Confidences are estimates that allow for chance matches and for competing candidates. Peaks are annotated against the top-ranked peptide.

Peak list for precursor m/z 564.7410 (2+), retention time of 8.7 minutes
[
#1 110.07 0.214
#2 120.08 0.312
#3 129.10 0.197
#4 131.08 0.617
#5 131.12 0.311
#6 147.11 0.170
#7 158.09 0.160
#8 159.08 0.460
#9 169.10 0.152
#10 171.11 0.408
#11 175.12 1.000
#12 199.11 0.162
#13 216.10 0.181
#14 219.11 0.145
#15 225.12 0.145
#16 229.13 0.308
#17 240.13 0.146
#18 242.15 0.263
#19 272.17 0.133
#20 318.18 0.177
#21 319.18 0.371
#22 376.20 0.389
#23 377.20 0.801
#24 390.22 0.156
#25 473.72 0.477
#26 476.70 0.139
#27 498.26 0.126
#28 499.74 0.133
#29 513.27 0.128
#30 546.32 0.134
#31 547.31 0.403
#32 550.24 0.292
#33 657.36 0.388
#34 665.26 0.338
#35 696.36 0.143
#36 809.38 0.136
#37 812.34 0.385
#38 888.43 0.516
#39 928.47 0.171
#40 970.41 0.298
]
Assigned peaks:
| m/z | ion |
|---|---|
| 175.12 | y1 |
| 550.24 | y4 |
| 665.26 | y5 |
| 812.34 | y6 |
| 970.41 | y8 |
| 159.08 | b2 |
| 216.10 | b3 |
| 158.09 | y1-NH3 |
| 476.70 | y8-H2O^2+ |
| 131.08 | a2 |
| 120.08 | immonium F |
Proposed peptides:
1. SAGTFDC[Carbamidomethyl]QSR - secure, 99%
Mods: carbamidomethylation on C7 | Formula: C44H69N15O18S | Calculated monoisotopic mass: 1127.4666 Da | Precursor mass error: +0.8 ppm | Matched intensity: 36% | From protein: L-ascorbate peroxidase 1, cytosolic (APX1, Q05431) | Protein's organism: Arabidopsis thaliana | Neutral mass: 1127.467 Da | Order not shown by the fragments: S1-A2, C7-S9

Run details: The sample originates from Arabidopsis thaliana. Sample conditions: material: anthers; time: flower stage 12-15; genotype: wild type; extract: anti-FLAG immunoprecipitation. Protease used: trypsin. Fragment spectra were generated by HCD and measured on LTQ.